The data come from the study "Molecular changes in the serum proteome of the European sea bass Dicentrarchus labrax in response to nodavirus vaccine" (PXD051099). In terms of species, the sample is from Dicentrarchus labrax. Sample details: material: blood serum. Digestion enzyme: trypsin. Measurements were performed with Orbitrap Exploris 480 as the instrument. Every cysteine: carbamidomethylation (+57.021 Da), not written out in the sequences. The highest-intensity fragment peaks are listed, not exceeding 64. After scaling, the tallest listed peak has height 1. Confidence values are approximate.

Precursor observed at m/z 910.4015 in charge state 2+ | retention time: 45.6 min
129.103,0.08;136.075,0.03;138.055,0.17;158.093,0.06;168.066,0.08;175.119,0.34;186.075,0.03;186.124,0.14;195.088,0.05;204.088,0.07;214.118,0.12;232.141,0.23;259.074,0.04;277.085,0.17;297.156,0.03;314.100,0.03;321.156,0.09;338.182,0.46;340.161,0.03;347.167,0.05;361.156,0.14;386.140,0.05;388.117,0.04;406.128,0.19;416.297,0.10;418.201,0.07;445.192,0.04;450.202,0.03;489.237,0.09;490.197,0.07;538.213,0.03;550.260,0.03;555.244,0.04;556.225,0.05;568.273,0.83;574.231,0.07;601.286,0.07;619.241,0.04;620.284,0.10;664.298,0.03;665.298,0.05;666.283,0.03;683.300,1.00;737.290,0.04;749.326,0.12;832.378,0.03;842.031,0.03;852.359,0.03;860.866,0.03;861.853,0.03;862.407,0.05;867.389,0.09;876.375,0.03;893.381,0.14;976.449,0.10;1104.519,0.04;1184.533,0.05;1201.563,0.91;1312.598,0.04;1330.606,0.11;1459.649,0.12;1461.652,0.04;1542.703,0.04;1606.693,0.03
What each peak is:
| m/z | ion |
|---|---|
| 175.12 | y1 +R |
| 232.14 | y2 +G |
| 347.17 | y3 +D |
| 418.20 | y4 +A |
| 489.24 | y5 +A |
| 620.28 | y6 +M |
| 749.33 | y7 +E |
| 862.41 | y8 +L |
| 976.45 | y9 +N |
| 1104.52 | y10 +Q |
| 1201.56 | y11 +P |
| 601.29 | y11 2+ |
| 1330.61 | y12 +E |
| 1459.65 | y13 +E |
| 1606.69 | y14 +M(+15.99) |
| 214.12 | b2 +NV |
| 361.16 | b3 +M(+15.99) |
| 490.20 | b4 +E |
| 619.24 | b5 +E |
| 158.09 | y1-NH3 |
| 1184.53 | y11-NH3 |
| 1312.60 | y12-H2O |
| 297.16 | b3-CH4SO |
| 555.24 | b5-CH4SO |
| 186.12 | a2 |
| 259.07 | internal-M(+15.99)E-H2O |
| 277.09 | internal-M(+15.99)E |
| 340.16 | internal-PQN |
| 388.12 | internal-M(+15.99)EE-H2O |
| 406.13 | internal-M(+15.99)EE |
Peptide call: NVM(+15.99)EEPQNLEMAADGR (firm)
Modifications: oxidation on M3
Elemental formula: C72H118N22O29S2
Calculated mass: 1818.7876 Da
Explained intensity: 48%
Bonds covered: 14 of 15
Observed mass: 1818.788 Da
Residues the ladder does not order: N1-V2